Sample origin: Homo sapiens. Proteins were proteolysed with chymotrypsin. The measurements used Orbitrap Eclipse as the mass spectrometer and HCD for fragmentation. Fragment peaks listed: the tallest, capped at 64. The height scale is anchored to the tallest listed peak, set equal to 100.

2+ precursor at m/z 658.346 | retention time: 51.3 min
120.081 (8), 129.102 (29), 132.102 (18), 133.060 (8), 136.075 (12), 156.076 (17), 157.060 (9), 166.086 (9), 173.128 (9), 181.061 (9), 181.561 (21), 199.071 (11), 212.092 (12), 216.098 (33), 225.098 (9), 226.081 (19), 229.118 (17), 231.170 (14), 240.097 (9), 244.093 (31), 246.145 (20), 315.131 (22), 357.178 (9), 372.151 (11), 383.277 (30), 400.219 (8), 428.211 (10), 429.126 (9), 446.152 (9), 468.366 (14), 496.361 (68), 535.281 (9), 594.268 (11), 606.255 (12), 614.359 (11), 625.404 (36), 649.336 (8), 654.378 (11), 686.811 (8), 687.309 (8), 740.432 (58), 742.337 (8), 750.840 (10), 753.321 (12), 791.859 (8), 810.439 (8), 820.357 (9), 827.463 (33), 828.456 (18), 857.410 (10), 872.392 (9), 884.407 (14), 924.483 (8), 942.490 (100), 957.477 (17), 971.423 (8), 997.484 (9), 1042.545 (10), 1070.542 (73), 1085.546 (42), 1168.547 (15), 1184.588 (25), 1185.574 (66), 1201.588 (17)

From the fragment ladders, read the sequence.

At charge 2+, a precursor m/z of 658.346 gives a neutral mass of 1314.677 Da.

The b series goes from the N-terminus, and its starting value is a proton (1.007):
b? 383.277: +382.270 = an unread stretch
b? 496.361: +113.084 = L/I
b? 625.404: +129.043 = E
b? 740.432: +115.028 = D
b? 827.463: +87.031 = S
b? 942.490: +115.027 = D
b? 1070.542: +128.052 = Q
b? 1184.588: +114.046 = N
The whole peptide (MH+ - H2O) lies 113.09 above the last b ion, matching L/I

The steps fix [382.270 Da]LEDSDQNL, where a mass stands for residues that they leave open. Mass does not tell L from I, so L stands for either.

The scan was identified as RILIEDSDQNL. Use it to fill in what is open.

382.270: RIL, 382.269 by calculation
Peptide mass: 1314.678 Da (calculated).

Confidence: 99%
Peak assignments: 132.102 (y1), 216.098 (internal DQ-CO), 229.118 (y2-NH3), 244.093 (internal DQ), 246.145 (y2), 357.178 (y3-NH3), 383.277 (b3), 446.152 (internal DSDQ), 468.366 (a4), 496.361 (b4), 625.404 (b5), 649.336 (precursor-H2O++), 740.432 (b6), 810.439 (b7-NH3), 827.463 (b7), 924.483 (b8-H2O), 942.490 (b8), 1070.542 (b9), 1184.588 (b10)